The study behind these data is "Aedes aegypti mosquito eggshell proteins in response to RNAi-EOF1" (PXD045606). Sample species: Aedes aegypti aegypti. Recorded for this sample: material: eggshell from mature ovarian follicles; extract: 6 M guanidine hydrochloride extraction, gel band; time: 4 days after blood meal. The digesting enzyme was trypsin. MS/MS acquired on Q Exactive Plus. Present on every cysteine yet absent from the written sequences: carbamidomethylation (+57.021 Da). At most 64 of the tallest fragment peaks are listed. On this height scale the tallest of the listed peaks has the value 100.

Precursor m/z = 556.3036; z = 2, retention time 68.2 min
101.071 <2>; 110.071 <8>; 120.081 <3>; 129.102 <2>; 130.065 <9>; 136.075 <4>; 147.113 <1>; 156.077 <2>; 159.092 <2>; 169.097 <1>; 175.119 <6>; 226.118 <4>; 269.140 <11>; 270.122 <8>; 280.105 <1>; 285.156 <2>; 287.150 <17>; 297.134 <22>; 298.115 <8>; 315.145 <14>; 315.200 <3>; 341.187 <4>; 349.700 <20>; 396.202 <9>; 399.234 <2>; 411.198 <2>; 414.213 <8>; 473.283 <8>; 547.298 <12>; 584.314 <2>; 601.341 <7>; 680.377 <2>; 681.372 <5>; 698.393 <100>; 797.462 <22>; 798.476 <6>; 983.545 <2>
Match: QWVPQGQLR
Match probability: 0.99
Modifications: none
Elemental formula: C50H78N16O13
Mass error: -0.7 ppm
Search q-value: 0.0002
Residues whose order the peaks leave open: G6-L8
Labelled peaks: 175.119: y1 | 473.283: y4 | 601.341: y5 | 698.393: y6 | 349.700: y6 2+ | 797.462: y7 | 399.234: y7 2+ | 983.545: y8 | 315.145: b2 | 414.213: b3 | 584.314: y5-NH3 | 681.372: y6-NH3 | 341.187: y6-NH3 2+ | 297.134: b2-H2O | 298.115: b2-NH3 | 396.202: b3-H2O | 101.071: a1 | 287.150: a2 | 547.298: precursor-H2O 2+ | 226.118: internal PQ | 411.198: internal PQGQ | 159.092: W immonium